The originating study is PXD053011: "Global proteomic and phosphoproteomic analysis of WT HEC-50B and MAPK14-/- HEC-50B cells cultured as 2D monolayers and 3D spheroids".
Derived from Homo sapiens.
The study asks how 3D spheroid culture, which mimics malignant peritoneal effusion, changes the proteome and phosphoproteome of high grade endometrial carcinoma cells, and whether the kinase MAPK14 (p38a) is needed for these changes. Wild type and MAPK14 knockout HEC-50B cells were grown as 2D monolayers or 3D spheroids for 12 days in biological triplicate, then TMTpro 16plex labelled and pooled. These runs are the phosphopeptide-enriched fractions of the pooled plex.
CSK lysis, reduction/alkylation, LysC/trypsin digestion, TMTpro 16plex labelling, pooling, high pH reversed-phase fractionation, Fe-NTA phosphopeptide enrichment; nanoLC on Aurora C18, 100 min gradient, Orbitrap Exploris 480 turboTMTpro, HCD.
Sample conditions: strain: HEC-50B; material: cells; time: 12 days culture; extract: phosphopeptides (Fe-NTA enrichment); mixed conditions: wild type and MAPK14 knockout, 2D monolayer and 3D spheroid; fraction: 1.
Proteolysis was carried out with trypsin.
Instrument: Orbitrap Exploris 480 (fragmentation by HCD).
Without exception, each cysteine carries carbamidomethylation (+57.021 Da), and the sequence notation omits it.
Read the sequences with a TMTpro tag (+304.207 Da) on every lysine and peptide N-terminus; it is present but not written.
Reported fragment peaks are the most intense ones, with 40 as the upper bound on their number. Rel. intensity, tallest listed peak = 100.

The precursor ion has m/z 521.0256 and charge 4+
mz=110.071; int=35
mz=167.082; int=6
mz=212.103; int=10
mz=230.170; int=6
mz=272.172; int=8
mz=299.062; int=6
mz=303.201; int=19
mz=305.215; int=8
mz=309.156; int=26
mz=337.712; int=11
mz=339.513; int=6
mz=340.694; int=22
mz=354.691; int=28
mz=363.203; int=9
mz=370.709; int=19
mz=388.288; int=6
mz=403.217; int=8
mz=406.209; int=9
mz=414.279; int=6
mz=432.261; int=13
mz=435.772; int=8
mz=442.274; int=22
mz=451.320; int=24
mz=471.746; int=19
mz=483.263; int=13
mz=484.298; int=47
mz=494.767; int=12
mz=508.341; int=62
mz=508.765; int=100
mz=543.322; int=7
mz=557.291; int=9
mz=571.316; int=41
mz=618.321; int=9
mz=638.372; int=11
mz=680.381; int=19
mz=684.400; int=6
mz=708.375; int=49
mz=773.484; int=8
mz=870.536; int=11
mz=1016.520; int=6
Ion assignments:
110.071 → imm(H)
212.103 → internal PN
303.201 → y(3)^2
305.215 → cleaved tag
309.156 → internal PPN
337.712 → y(4)-H3PO4^2
339.513 → b(6)^3
354.691 → b(3)^2
403.217 → b(4)^2
406.209 → internal PPNP
414.279 → a(1)
435.772 → y(6)-H3PO4^2
442.274 → b(1)
451.320 → y(1)
484.298 → y(7)-H3PO4^2
508.341 → y(2)
508.765 → b(6)^2
543.322 → a(2)
557.291 → b(7)^2
571.316 → b(2)
638.372 → y(10)-H3PO4^2
680.381 → a(3)
708.375 → b(3)
773.484 → y(5)-H3PO4
870.536 → y(6)-H3PO4
1016.520 → b(6)
Likeliest peptide: HEHPPNPPVS[+79.9663]PGK (99%)
Modifications: phosphorylation on S10 | Molecular formula: C78[13C]14H144N21[15N]4O27P | Calculated monoisotopic mass: 2080.0752 Da | Error: -0.9 ppm | Matched intensity: 79% | Bonds covered: 9 of 12 | From protein: Activating transcription factor 7-interacting protein 1 (ATF7IP, Q6VMQ6) | Protein positions: 664-676 | Organism: Homo sapiens